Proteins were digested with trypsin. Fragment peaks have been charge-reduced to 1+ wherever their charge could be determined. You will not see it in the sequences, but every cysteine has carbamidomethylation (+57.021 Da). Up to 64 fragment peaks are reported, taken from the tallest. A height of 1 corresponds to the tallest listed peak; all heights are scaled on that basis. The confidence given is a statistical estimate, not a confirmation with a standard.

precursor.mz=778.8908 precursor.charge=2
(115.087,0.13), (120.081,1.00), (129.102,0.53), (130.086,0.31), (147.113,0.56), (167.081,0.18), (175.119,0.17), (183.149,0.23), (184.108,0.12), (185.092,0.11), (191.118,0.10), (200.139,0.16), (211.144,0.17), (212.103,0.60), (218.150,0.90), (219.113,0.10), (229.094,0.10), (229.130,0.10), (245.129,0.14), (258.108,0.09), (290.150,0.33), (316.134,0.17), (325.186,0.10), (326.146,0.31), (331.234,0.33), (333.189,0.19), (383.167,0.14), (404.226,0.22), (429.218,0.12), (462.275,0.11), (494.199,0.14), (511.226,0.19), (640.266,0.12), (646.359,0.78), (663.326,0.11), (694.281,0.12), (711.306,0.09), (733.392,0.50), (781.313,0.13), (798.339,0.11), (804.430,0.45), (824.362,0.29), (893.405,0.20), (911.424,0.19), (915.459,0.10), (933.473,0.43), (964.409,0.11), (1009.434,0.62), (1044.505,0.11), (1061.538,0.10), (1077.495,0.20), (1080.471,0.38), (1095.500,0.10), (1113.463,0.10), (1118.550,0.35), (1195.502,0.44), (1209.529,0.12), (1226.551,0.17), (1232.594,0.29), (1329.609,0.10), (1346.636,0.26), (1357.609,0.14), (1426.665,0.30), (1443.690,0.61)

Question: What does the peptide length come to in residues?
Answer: 15 amino acid residues.

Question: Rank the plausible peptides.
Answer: IPNNGQEASPSMIAK
Reliability: 0.99
Alternatives: none in contention

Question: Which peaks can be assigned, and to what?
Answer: 218.150: y2; 646.359: y6; 1443.690: y14; 212.103: internal-PN; 147.113: y1; 129.102: y1-H2O; 733.392: y7; 804.430: y8; 933.473: y9; 1118.550: y11; 331.234: y3; 326.146: internal-PNN; 130.086: y1-NH3; 1426.665: y14-NH3; 1232.594: y12; 1346.636: y13; 183.149: a2; 1077.495: b11-H2O; 893.405: b9-H2O; 511.226: internal-PNNGQ; 911.424: b9; 167.081: internal-SP-H2O; 211.144: b2; 1226.551: b12; 316.134: internal-PSM; 200.139: y2-H2O; 383.167: internal-PNNG; 429.218: internal-PSMI; 184.108: internal-PN-CO; 640.266: internal-PNNGQE; 1209.529: b12-NH3; 462.275: y4; 1044.505: y10-NH3; 185.092: internal-SP; 325.186: b3; 915.459: y9-H2O; 1095.500: b11; 229.094: internal-NN; 1329.609: y13-NH3; 1061.538: y10; 258.108: internal-QE